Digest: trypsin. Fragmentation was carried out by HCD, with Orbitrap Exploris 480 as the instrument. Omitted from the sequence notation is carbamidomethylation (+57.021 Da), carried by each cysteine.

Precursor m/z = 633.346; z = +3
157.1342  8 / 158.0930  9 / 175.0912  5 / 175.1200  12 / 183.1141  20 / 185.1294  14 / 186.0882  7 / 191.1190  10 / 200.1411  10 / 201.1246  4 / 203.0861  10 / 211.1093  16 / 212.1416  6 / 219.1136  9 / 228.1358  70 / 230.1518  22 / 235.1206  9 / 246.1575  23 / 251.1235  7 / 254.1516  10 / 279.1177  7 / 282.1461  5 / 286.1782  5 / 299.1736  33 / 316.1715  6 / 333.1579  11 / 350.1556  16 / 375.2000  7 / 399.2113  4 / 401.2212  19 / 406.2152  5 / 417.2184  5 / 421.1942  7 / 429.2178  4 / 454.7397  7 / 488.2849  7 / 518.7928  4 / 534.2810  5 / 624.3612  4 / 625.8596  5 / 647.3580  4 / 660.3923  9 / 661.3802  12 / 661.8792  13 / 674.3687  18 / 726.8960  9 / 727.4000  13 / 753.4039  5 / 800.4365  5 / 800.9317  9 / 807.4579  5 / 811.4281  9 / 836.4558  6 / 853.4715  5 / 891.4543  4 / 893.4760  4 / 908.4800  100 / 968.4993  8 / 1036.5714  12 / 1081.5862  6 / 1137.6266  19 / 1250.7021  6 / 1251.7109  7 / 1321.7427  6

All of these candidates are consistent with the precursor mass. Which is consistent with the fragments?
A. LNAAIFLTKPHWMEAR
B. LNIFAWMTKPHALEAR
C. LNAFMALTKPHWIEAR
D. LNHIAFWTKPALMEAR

The peptide is LNAFMALTKPHWIEAR (C). Per candidate, the matched b and y ions number 6 for A, 5 for B, 20 for C and 4 for D.

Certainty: 99%
Annotated peaks: 157.1342: AL-CO internal, 158.0930: y1-NH3, 175.0912: MA-CO internal, 175.1200: y1, 185.1294: AL internal, 186.0882: NA internal, 191.1190: AF-CO internal, 200.1411: a2, 203.0861: MA internal, 211.1093: b2-NH3, 212.1416: TK-H2O internal, 219.1136: AF internal, 228.1358: b2, 230.1518: TK internal, 235.1206: PH internal, 246.1575: y2, 251.1235: FM-CO internal, 279.1177: FM internal, 282.1461: b3-NH3, 286.1782: ALT internal, 299.1736: b3, 316.1715: MAL internal, 333.1579: NAF internal, 350.1556: AFM internal, 375.2000: y3, 406.2152: y6 2+, 417.2184: MALT internal, 421.1942: AFMA internal, 429.2178: b4-NH3, 454.7397: y7 2+, 488.2849: y4, 518.7928: y8 2+, 625.8596: y10 2+, 661.3802: y11 2+, 661.8792: y11 2+ 13C, 674.3687: y5, 726.8960: y12 2+, 727.4000: y12 2+ 13C, 753.4039: b13-H2O 2+, 800.4365: y13 2+, 800.9317: y13 2+ 13C, 811.4281: y6, 891.4543: y7-NH3, 908.4800: y7, 1036.5714: y8, 1137.6266: y9, 1250.7021: y10, 1251.7109: y10 13C, 1321.7427: y11